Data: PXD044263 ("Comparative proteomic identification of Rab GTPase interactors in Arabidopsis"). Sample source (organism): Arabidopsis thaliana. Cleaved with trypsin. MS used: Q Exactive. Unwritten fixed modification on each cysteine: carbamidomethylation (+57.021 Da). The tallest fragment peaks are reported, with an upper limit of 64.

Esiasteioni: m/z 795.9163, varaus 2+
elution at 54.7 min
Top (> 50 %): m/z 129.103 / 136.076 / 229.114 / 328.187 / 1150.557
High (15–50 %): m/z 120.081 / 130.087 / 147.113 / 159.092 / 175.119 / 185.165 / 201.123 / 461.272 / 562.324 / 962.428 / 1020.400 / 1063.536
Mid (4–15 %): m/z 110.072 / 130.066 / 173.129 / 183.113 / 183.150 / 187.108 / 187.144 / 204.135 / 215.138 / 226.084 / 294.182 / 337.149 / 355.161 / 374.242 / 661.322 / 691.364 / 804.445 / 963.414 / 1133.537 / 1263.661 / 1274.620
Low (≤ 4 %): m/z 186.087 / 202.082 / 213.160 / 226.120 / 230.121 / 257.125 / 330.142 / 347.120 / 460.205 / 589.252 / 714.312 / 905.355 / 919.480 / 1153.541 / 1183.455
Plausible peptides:
1) IDVISGSDLETSNIK, probability 99%
PTMs: none; Calculated monoisotopic mass: 1589.8148 Da; Mass error: +2.0 ppm; Share of listed intensity explained: 58%; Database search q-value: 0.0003; Measured neutral mass: 1589.818 Da; Order not shown by the fragments: I1-D2, G6-S7, N13-I14
Annotated peaks: y1 = 147.113 | y3 = 374.242 | y4 = 461.272 | y5 = 562.324 | y6 = 691.364 | y7 = 804.445 | y8 = 919.480 | y10 = 1063.536 | y11 = 1150.557 | y12 = 1263.661 | b2 = 229.114 | b3 = 328.187 | y1-H2O = 129.103 | y1-NH3 = 130.087 | y11-NH3 = 1133.537 | a2 = 201.123 | int. VI-CO = 185.165 | int. SN = 202.082 | int. VI = 213.160 | int. SGSD = 347.120